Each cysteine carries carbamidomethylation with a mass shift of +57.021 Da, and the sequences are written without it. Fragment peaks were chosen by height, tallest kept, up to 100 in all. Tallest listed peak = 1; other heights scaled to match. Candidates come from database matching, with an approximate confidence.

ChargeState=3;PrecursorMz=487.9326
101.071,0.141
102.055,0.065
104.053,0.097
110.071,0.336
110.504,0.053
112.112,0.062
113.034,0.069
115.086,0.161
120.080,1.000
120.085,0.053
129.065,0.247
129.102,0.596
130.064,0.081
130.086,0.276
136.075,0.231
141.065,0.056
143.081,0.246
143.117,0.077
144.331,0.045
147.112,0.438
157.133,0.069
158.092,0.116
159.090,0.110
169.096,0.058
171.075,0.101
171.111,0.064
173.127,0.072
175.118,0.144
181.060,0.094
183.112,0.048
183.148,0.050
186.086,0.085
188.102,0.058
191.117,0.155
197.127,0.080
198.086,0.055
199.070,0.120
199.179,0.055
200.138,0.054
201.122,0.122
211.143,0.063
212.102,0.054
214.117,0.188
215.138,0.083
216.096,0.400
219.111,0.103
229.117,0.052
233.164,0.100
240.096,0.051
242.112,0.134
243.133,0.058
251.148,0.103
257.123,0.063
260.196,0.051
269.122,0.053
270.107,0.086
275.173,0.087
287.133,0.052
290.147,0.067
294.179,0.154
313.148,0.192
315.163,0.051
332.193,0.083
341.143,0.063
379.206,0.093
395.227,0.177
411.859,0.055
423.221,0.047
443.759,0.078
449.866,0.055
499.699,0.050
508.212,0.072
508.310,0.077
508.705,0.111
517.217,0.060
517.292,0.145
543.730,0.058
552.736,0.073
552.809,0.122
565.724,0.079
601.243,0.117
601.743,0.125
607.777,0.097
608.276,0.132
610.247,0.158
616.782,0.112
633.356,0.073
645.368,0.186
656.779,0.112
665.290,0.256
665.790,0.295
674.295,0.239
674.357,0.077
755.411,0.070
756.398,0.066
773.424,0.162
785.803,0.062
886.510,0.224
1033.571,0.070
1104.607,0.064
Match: TNAAAFLQHLTFK (99%)
Mods: none
Monoisotopic mass: 1460.7776 Da
Explained intensity: 46%
Cleavages seen: 11 of 12
Taxon: Sparus aurata
Residues the ladder does not order: T1-N2
What each peak is: 147.112 (y1), 294.179 (y2), 395.227 (y3), 508.310 (y4), 645.368 (y5), 773.424 (y6), 886.510 (y7), 443.759 (y7 2+), 1033.571 (y8), 517.292 (y8 2+), 1104.607 (y9), 552.809 (y9 2+), 216.096 (b2), 287.133 (b3), 129.102 (y1-H2O), 130.086 (y1-NH3), 755.411 (y6-H2O), 756.398 (y6-NH3), 198.086 (b2-H2O), 199.070 (b2-NH3), 269.122 (b3-H2O), 270.107 (b3-NH3), 341.143 (b4-NH3), 188.102 (a2), 214.117 (int. AAA), 257.123 (int. NAA), 290.147 (int. AAF), 332.193 (int. AFL), 379.206 (int. LQH), 101.071 (imm Q), 110.071 (imm H), 120.080 (imm F)

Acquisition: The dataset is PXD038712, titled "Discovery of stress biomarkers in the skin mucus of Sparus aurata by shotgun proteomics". Organism: Sparus aurata. Conditions of this sample: material: skin mucus; treatment: repeated net-handling. Digestion protease: trypsin. Tandem mass spectra were obtained on Q Exactive.